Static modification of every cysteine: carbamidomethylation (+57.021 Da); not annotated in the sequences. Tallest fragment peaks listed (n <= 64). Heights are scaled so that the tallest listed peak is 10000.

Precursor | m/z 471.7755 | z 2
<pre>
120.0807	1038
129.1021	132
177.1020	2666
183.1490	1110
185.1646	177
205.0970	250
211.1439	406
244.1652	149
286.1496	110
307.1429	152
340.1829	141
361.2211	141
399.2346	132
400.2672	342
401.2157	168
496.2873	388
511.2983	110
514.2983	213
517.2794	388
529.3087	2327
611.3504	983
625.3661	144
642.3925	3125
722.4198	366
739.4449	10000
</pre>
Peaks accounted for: y2 +CK 307.1429, y4 +PL 517.2794, y1-18 129.1021, a2 185.1646
Peptide: VLNVPLCK (strong)
Intensity explained: 3%
Cleavages seen: 2 of 7
Residues whose order the peaks leave open: V1-V4, P5-L6, C7-K8

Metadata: Proteins were subjected to digestion with trypsin. The mass spectrometer was Orbitrap Fusion Lumos.